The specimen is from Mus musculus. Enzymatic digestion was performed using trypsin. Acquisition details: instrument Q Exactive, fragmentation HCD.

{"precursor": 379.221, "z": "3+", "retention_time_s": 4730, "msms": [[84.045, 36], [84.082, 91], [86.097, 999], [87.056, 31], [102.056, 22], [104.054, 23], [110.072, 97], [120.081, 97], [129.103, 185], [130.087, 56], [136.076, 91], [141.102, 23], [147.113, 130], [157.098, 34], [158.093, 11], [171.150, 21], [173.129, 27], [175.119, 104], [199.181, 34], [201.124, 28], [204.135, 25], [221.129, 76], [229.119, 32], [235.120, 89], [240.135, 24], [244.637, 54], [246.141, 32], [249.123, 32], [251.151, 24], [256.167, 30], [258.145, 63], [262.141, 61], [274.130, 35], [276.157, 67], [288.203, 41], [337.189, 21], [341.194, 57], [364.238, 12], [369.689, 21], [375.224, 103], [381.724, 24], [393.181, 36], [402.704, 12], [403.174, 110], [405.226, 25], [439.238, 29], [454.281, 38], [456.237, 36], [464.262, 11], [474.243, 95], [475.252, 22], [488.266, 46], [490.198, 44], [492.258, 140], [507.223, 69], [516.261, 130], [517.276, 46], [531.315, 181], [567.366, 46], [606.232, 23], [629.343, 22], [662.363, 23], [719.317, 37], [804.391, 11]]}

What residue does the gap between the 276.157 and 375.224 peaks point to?
Difference 99.067, in line with valine (V) (residue mass 99.068).

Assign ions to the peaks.
84.045 → imm E-H2O
84.082 → imm K-NH3
86.097 → imm L/I
102.056 → imm E
110.072 → imm H
129.103 → y1-H2O
130.087 → y1-NH3
147.113 → y1
157.098 → int. GV
173.129 → int. LS-CO
201.124 → int. LS
229.119 → int. VE
235.120 → b2
256.167 → int. GVV
258.145 → y2-H2O
274.130 → b3-H2O
276.157 → y2
375.224 → y3
405.226 → b4
464.262 → a5
474.243 → b5-H2O
492.258 → b5
531.315 → y5
662.363 → b7

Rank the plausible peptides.
HPGLSIGVVEK
ID confidence: 0.99